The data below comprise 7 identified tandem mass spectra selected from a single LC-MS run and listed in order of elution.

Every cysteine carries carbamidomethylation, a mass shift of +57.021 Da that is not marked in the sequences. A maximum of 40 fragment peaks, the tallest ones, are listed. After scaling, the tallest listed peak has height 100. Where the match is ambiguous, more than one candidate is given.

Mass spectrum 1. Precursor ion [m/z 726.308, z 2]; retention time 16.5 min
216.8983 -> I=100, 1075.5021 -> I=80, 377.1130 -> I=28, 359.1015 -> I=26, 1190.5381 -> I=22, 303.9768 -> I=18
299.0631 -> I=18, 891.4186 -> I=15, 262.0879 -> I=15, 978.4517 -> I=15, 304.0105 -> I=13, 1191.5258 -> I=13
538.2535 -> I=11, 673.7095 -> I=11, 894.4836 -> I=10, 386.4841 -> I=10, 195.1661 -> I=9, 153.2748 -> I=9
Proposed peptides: {"CTDPSTSEQSSPR": 0.90}
Monoisotopic mass: 1450.5994 Da | Matched intensity: 50% | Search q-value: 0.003
Interpreted peaks:
216.8983 -> I=100 = unknown, 1075.5021 -> I=80 = y10, 377.1130 -> I=28 = b3, 359.1015 -> I=26 = b3-H2O, 1190.5381 -> I=22 = y11, 303.9768 -> I=18 = unknown
299.0631 -> I=18 = unknown, 891.4186 -> I=15 = y8, 262.0879 -> I=15 = b2, 978.4517 -> I=15 = y9, 304.0105 -> I=13 = unknown, 1191.5258 -> I=13 = unknown
538.2535 -> I=11 = y10^2, 673.7095 -> I=11 = unknown, 894.4836 -> I=10 = unknown, 386.4841 -> I=10 = unknown, 195.1661 -> I=9 = unknown, 153.2748 -> I=9 = unknown

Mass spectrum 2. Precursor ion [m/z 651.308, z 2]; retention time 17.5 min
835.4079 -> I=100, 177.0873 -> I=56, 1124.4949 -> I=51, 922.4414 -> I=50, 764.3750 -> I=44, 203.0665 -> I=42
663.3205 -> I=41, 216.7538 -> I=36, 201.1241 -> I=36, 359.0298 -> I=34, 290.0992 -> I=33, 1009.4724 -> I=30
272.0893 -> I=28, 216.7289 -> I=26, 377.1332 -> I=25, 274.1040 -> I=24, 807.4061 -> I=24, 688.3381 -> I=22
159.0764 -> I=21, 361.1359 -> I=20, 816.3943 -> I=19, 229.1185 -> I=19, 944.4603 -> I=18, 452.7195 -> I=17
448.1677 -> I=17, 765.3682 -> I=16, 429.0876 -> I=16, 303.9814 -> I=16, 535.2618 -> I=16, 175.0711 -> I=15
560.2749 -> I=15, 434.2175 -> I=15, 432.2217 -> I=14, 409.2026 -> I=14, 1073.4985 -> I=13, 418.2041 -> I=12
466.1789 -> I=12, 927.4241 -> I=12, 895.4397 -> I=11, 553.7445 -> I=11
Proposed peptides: {"DLEQQQQQER": 0.99}
Monoisotopic mass: 1300.6008 Da | Matched intensity: 16% | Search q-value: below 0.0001
Interpreted peaks:
835.4079 -> I=100 = unknown, 177.0873 -> I=56 = unknown, 1124.4949 -> I=51 = unknown, 922.4414 -> I=50 = unknown, 764.3750 -> I=44 = unknown, 203.0665 -> I=42 = unknown
663.3205 -> I=41 = unknown, 216.7538 -> I=36 = unknown, 201.1241 -> I=36 = a2, 359.0298 -> I=34 = unknown, 290.0992 -> I=33 = unknown, 1009.4724 -> I=30 = unknown
272.0893 -> I=28 = unknown, 216.7289 -> I=26 = unknown, 377.1332 -> I=25 = unknown, 274.1040 -> I=24 = unknown, 807.4061 -> I=24 = unknown, 688.3381 -> I=22 = y5
159.0764 -> I=21 = unknown, 361.1359 -> I=20 = unknown, 816.3943 -> I=19 = y6, 229.1185 -> I=19 = b2, 944.4603 -> I=18 = y7, 452.7195 -> I=17 = unknown
448.1677 -> I=17 = unknown, 765.3682 -> I=16 = unknown, 429.0876 -> I=16 = unknown, 303.9814 -> I=16 = unknown, 535.2618 -> I=16 = unknown, 175.0711 -> I=15 = unknown
560.2749 -> I=15 = y4, 434.2175 -> I=15 = unknown, 432.2217 -> I=14 = y3, 409.2026 -> I=14 = unknown, 1073.4985 -> I=13 = y8, 418.2041 -> I=12 = unknown
466.1789 -> I=12 = unknown, 927.4241 -> I=12 = y7-NH3, 895.4397 -> I=11 = unknown, 553.7445 -> I=11 = unknown

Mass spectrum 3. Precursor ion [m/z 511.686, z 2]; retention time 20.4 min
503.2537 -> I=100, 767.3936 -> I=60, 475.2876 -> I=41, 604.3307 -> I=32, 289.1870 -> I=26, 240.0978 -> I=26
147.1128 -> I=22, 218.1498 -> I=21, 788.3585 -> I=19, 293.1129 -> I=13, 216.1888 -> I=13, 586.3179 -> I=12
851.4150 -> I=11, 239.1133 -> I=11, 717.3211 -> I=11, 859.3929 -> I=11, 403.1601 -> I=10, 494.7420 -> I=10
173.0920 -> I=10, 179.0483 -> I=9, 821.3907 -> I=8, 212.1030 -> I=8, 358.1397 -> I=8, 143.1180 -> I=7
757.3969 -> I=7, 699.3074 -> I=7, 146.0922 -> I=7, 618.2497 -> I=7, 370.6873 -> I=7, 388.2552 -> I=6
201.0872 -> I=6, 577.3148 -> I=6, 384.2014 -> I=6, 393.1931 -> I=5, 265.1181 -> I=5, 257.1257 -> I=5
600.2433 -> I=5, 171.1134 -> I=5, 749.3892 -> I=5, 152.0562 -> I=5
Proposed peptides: {"HGSGGFGDEC": 0.90}
Monoisotopic mass: 1021.3560 Da | Matched intensity: 4% | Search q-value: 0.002
Interpreted peaks:
503.2537 -> I=100 = unknown, 767.3936 -> I=60 = unknown, 475.2876 -> I=41 = unknown, 604.3307 -> I=32 = unknown, 289.1870 -> I=26 = unknown, 240.0978 -> I=26 = unknown
147.1128 -> I=22 = unknown, 218.1498 -> I=21 = unknown, 788.3585 -> I=19 = unknown, 293.1129 -> I=13 = unknown, 216.1888 -> I=13 = unknown, 586.3179 -> I=12 = unknown
851.4150 -> I=11 = unknown, 239.1133 -> I=11 = unknown, 717.3211 -> I=11 = unknown, 859.3929 -> I=11 = unknown, 403.1601 -> I=10 = unknown, 494.7420 -> I=10 = unknown
173.0920 -> I=10 = unknown, 179.0483 -> I=9 = y1, 821.3907 -> I=8 = unknown, 212.1030 -> I=8 = unknown, 358.1397 -> I=8 = b8^2, 143.1180 -> I=7 = unknown
757.3969 -> I=7 = unknown, 699.3074 -> I=7 = unknown, 146.0922 -> I=7 = unknown, 618.2497 -> I=7 = unknown, 370.6873 -> I=7 = unknown, 388.2552 -> I=6 = unknown
201.0872 -> I=6 = unknown, 577.3148 -> I=6 = unknown, 384.2014 -> I=6 = unknown, 393.1931 -> I=5 = unknown, 265.1181 -> I=5 = unknown, 257.1257 -> I=5 = unknown
600.2433 -> I=5 = b7, 171.1134 -> I=5 = unknown, 749.3892 -> I=5 = unknown, 152.0562 -> I=5 = unknown
Probably mixed in: QQYESVAAK [z=2] - 147.1128 y1, 218.1498 y2, 257.1257 b2, 289.1870 y3, 388.2552 y4, 475.2876 y5, 604.3307 y6, 767.3936 y7

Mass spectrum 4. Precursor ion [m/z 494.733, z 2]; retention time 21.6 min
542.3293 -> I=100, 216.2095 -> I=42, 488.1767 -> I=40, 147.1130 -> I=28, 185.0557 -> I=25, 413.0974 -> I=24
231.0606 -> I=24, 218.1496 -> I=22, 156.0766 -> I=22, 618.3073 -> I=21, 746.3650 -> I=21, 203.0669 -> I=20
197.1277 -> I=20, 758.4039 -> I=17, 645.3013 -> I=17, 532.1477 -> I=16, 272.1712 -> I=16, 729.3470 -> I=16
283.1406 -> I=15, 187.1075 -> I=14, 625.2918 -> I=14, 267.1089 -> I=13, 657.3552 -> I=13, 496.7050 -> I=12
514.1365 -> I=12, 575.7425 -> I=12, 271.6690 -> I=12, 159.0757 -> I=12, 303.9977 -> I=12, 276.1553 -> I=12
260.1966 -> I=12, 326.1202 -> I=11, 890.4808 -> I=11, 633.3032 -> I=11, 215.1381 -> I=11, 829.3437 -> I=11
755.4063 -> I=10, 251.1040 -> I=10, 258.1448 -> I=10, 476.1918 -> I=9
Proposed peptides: {"DDTDPGQLK": 0.99}
Monoisotopic mass: 987.4509 Da | Matched intensity: 32% | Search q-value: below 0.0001
Interpreted peaks:
542.3293 -> I=100 = y5, 216.2095 -> I=42 = unknown, 488.1767 -> I=40 = unknown, 147.1130 -> I=28 = y1, 185.0557 -> I=25 = unknown, 413.0974 -> I=24 = unknown
231.0606 -> I=24 = b2, 218.1496 -> I=22 = unknown, 156.0766 -> I=22 = unknown, 618.3073 -> I=21 = unknown, 746.3650 -> I=21 = unknown, 203.0669 -> I=20 = a2
197.1277 -> I=20 = unknown, 758.4039 -> I=17 = y7, 645.3013 -> I=17 = unknown, 532.1477 -> I=16 = unknown, 272.1712 -> I=16 = unknown, 729.3470 -> I=16 = unknown
283.1406 -> I=15 = internal-PGQ, 187.1075 -> I=14 = unknown, 625.2918 -> I=14 = unknown, 267.1089 -> I=13 = unknown, 657.3552 -> I=13 = y6, 496.7050 -> I=12 = unknown
514.1365 -> I=12 = unknown, 575.7425 -> I=12 = unknown, 271.6690 -> I=12 = y5^2, 159.0757 -> I=12 = unknown, 303.9977 -> I=12 = unknown, 276.1553 -> I=12 = unknown
260.1966 -> I=12 = y2, 326.1202 -> I=11 = unknown, 890.4808 -> I=11 = unknown, 633.3032 -> I=11 = unknown, 215.1381 -> I=11 = unknown, 829.3437 -> I=11 = unknown
755.4063 -> I=10 = unknown, 251.1040 -> I=10 = unknown, 258.1448 -> I=10 = unknown, 476.1918 -> I=9 = unknown

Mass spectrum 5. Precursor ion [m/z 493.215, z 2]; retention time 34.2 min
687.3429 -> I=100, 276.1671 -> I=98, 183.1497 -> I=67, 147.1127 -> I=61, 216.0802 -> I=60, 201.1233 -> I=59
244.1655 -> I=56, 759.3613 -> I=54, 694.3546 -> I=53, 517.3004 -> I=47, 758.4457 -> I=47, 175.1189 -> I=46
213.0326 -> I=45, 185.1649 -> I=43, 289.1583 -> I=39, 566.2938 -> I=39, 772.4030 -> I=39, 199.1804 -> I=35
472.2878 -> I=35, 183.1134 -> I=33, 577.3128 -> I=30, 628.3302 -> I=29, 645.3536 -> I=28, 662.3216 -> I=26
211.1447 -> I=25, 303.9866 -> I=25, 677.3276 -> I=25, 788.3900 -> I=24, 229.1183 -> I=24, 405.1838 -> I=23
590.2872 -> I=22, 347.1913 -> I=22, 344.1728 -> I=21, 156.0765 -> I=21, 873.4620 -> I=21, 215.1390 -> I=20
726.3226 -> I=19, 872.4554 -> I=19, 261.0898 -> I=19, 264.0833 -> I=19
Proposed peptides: {"CMQYLDR": 0.90}
Monoisotopic mass: 984.4157 Da | Matched intensity: 12% | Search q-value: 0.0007
Interpreted peaks:
687.3429 -> I=100 = unknown, 276.1671 -> I=98 = unknown, 183.1497 -> I=67 = unknown, 147.1127 -> I=61 = unknown, 216.0802 -> I=60 = unknown, 201.1233 -> I=59 = unknown
244.1655 -> I=56 = unknown, 759.3613 -> I=54 = unknown, 694.3546 -> I=53 = y5, 517.3004 -> I=47 = unknown, 758.4457 -> I=47 = unknown, 175.1189 -> I=46 = y1
213.0326 -> I=45 = unknown, 185.1649 -> I=43 = unknown, 289.1583 -> I=39 = unknown, 566.2938 -> I=39 = y4, 772.4030 -> I=39 = unknown, 199.1804 -> I=35 = unknown
472.2878 -> I=35 = unknown, 183.1134 -> I=33 = unknown, 577.3128 -> I=30 = unknown, 628.3302 -> I=29 = unknown, 645.3536 -> I=28 = unknown, 662.3216 -> I=26 = unknown
211.1447 -> I=25 = unknown, 303.9866 -> I=25 = unknown, 677.3276 -> I=25 = y5-NH3, 788.3900 -> I=24 = unknown, 229.1183 -> I=24 = unknown, 405.1838 -> I=23 = unknown
590.2872 -> I=22 = unknown, 347.1913 -> I=22 = unknown, 344.1728 -> I=21 = unknown, 156.0765 -> I=21 = unknown, 873.4620 -> I=21 = unknown, 215.1390 -> I=20 = unknown
726.3226 -> I=19 = unknown, 872.4554 -> I=19 = unknown, 261.0898 -> I=19 = unknown, 264.0833 -> I=19 = a2

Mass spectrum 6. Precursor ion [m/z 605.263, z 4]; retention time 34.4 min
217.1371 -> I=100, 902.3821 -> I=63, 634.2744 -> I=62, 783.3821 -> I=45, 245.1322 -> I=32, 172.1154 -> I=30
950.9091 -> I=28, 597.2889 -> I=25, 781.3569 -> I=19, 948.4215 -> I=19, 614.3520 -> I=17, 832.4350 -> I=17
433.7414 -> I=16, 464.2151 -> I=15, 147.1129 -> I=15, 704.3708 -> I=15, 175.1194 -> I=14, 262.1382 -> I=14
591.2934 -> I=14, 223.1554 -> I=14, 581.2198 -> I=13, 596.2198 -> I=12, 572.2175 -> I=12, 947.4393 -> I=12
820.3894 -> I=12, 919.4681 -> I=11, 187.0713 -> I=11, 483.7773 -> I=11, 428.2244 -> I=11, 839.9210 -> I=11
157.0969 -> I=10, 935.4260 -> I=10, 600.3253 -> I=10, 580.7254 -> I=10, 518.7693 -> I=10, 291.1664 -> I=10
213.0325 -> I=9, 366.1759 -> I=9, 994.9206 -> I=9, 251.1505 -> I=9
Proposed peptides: {"MLADSPPQDHSCCSGALYHGSK": 0.90}
Monoisotopic mass: 2417.0199 Da | Matched intensity: 50% | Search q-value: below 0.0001
Interpreted peaks:
217.1371 -> I=100 = a2, 902.3821 -> I=63 = y16^2, 634.2744 -> I=62 = y17^3, 783.3821 -> I=45 = unknown, 245.1322 -> I=32 = b2, 172.1154 -> I=30 = unknown
950.9091 -> I=28 = y17^2, 597.2889 -> I=25 = unknown, 781.3569 -> I=19 = unknown, 948.4215 -> I=19 = unknown, 614.3520 -> I=17 = unknown, 832.4350 -> I=17 = y8
433.7414 -> I=16 = unknown, 464.2151 -> I=15 = unknown, 147.1129 -> I=15 = y1, 704.3708 -> I=15 = y6, 175.1194 -> I=14 = unknown, 262.1382 -> I=14 = unknown
591.2934 -> I=14 = y5, 223.1554 -> I=14 = unknown, 581.2198 -> I=13 = unknown, 596.2198 -> I=12 = unknown, 572.2175 -> I=12 = unknown, 947.4393 -> I=12 = unknown
820.3894 -> I=12 = unknown, 919.4681 -> I=11 = y9, 187.0713 -> I=11 = internal-AD, 483.7773 -> I=11 = unknown, 428.2244 -> I=11 = y4, 839.9210 -> I=11 = unknown
157.0969 -> I=10 = unknown, 935.4260 -> I=10 = unknown, 600.3253 -> I=10 = unknown, 580.7254 -> I=10 = unknown, 518.7693 -> I=10 = unknown, 291.1664 -> I=10 = y3
213.0325 -> I=9 = unknown, 366.1759 -> I=9 = unknown, 994.9206 -> I=9 = unknown, 251.1505 -> I=9 = unknown

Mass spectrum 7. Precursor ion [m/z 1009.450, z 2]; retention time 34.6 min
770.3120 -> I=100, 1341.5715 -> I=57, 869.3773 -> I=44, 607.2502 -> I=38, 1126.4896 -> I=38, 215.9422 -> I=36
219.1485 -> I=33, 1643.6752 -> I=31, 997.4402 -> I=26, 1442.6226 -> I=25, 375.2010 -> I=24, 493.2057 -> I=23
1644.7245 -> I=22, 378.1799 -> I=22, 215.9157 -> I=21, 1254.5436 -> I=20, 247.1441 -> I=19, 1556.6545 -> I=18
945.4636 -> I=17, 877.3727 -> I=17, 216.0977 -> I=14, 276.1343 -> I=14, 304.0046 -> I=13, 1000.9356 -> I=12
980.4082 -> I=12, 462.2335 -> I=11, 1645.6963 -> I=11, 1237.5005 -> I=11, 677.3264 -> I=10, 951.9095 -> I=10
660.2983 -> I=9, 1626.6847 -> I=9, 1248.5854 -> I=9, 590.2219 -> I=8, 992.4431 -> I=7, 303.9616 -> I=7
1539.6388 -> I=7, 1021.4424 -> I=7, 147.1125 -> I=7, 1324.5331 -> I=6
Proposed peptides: {"VFQSNTSQEQVYNDCAK": 0.99}
Monoisotopic mass: 2016.8847 Da | Matched intensity: 82% | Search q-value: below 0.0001
Interpreted peaks:
770.3120 -> I=100 = y6, 1341.5715 -> I=57 = y11, 869.3773 -> I=44 = y7, 607.2502 -> I=38 = y5, 1126.4896 -> I=38 = y9, 215.9422 -> I=36 = unknown
219.1485 -> I=33 = a2, 1643.6752 -> I=31 = y14, 997.4402 -> I=26 = y8, 1442.6226 -> I=25 = y12, 375.2010 -> I=24 = b3, 493.2057 -> I=23 = y4
1644.7245 -> I=22 = unknown, 378.1799 -> I=22 = y3, 215.9157 -> I=21 = unknown, 1254.5436 -> I=20 = y10, 247.1441 -> I=19 = b2, 1556.6545 -> I=18 = y13
945.4636 -> I=17 = unknown, 877.3727 -> I=17 = y15-H2O^2, 216.0977 -> I=14 = internal-QS, 276.1343 -> I=14 = internal-FQ, 304.0046 -> I=13 = unknown, 1000.9356 -> I=12 = p-NH3^2
980.4082 -> I=12 = y8-NH3, 462.2335 -> I=11 = b4, 1645.6963 -> I=11 = unknown, 1237.5005 -> I=11 = y10-NH3, 677.3264 -> I=10 = b6, 951.9095 -> I=10 = unknown
660.2983 -> I=9 = b6-NH3, 1626.6847 -> I=9 = y14-NH3, 1248.5854 -> I=9 = b11, 590.2219 -> I=8 = y5-NH3, 992.4431 -> I=7 = unknown, 303.9616 -> I=7 = unknown
1539.6388 -> I=7 = y13-NH3, 1021.4424 -> I=7 = unknown, 147.1125 -> I=7 = y1, 1324.5331 -> I=6 = y11-NH3

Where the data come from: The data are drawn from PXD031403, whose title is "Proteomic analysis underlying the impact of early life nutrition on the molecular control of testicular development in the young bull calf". The material is from Bos taurus. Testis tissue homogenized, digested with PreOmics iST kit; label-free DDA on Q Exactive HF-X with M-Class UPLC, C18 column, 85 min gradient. Sample details: material: testes parenchyma. Protease: trypsin. MS2 fragmentation method: HCD.